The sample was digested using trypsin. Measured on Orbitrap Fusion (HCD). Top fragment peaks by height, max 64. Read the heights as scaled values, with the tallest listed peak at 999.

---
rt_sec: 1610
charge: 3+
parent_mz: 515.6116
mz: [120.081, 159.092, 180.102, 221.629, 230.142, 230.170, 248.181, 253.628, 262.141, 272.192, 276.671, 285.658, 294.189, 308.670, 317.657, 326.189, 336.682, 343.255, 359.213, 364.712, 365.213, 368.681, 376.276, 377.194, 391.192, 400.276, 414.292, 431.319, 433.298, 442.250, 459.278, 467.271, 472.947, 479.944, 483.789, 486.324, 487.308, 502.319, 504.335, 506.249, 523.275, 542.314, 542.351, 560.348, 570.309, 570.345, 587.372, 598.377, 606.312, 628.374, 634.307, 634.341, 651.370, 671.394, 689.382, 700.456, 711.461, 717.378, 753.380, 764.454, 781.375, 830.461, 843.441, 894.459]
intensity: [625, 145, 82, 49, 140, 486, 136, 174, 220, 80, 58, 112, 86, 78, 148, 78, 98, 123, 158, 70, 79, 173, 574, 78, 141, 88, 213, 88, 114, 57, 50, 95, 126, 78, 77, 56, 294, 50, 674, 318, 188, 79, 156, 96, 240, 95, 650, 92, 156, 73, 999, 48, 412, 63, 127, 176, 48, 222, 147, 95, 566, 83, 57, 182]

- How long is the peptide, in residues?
  Residue count: 8.

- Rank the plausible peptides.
  (tmt)-EM(ox)QFLM(ox)QK(tmt)
Est. probability: 99%

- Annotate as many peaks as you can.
  immonium F at 120.08, tag ion at 230.17, y3-CH4SO^2 at 294.19, y3^2 at 326.19, b1 at 359.21, y1 at 376.28, b2-CH4SO at 442.25, y2-H2O at 486.32, y2-NH3 at 487.31, y2 at 504.34, b2 at 506.25, b3-CH4SO at 570.31, y3-CH4SO at 587.37, a3 at 606.31, b3 at 634.31, y3-NH3 at 634.34, y3 at 651.37, y4-CH4SO at 700.46, b4-CH4SO at 717.38, a4 at 753.38, y4 at 764.45, b4 at 781.38, b5-CH4SO at 830.46, b5 at 894.46

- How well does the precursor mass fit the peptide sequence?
  Calculation gives m/z 515.6121, hence an error of -0.9 ppm.